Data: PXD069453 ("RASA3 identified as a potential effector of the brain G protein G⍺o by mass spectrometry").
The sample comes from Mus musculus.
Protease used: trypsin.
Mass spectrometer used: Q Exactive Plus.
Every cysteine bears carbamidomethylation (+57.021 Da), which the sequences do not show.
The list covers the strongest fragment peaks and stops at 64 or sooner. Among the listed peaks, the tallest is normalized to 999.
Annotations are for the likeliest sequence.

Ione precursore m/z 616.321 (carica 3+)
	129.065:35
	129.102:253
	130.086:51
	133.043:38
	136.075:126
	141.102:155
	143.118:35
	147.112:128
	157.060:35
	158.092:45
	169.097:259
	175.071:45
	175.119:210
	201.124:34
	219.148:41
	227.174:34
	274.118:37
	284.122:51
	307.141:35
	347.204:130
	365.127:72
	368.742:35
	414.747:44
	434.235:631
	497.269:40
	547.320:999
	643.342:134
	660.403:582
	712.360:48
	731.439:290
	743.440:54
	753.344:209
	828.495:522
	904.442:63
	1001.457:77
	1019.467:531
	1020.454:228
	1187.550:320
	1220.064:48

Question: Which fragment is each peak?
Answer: 141.102 (internal PA-CO), 157.060 (internal SS-H2O), 158.092 (y1-NH3+), 169.097 (internal PA), 175.071 (internal SS), 175.119 (y1+), 201.124 (internal LS), 227.174 (internal IL), 284.122 (internal DPA), 347.204 (y3+), 414.747 (y8++), 434.235 (y4+), 497.269 (b5-NH3+), 547.320 (y5+), 643.342 (b6+), 660.403 (y6+), 712.360 (b7-H2O+), 731.439 (y7+), 828.495 (y8+), 904.442 (b9+), 1001.457 (b10-H2O+), 1019.467 (b10+), 1187.550 (b12+)

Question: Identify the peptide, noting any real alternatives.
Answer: KLSNAESSSDPAILSTAR (0.99)

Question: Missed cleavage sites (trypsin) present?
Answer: 1, on the C-terminal side of K1.